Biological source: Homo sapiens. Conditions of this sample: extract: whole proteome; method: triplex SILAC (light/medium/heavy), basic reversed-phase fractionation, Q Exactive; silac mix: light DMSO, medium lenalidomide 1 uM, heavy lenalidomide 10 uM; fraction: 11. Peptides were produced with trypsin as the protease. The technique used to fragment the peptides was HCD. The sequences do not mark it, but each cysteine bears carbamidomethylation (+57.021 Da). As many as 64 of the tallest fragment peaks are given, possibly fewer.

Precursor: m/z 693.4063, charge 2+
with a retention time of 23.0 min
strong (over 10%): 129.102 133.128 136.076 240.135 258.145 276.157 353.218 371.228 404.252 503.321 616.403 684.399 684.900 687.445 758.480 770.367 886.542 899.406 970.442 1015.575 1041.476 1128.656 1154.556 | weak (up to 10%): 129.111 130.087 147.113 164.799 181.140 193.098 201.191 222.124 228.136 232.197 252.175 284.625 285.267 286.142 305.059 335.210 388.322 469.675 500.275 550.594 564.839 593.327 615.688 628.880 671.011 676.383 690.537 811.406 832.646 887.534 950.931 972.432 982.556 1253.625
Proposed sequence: EKLEQAAIVKEK
Reliability: almost certain, 99%
PTMs: none | Elemental formula: C61H108N16O20 | Monoisotopic mass: 1384.7926 Da | Precursor mass error: +3.9 ppm | Share of listed intensity explained: 63% | Backbone bonds with an ion: 11 of 11 | Organism: Homo sapiens | Measured neutral mass: 1384.798 Da | Residues the ladder does not order: none
Peak annotations:
m/z 129.102: y1-18
m/z 684.900: precursor-17(2+)
m/z 684.399: precursor-18(2+)
m/z 240.135: b2-18
m/z 1128.656: y10
m/z 1015.575: y9
m/z 258.145: b2
m/z 371.228: b3
m/z 886.542: y8
m/z 503.321: y4
m/z 276.157: y2
m/z 758.480: y7
m/z 404.252: y3
m/z 687.445: y6
m/z 616.403: y5
m/z 353.218: b3-18
m/z 982.556: b9
m/z 147.113: y1
m/z 628.880: y11(2+)
m/z 500.275: b4
m/z 130.087: y1-17
m/z 564.839: y10(2+)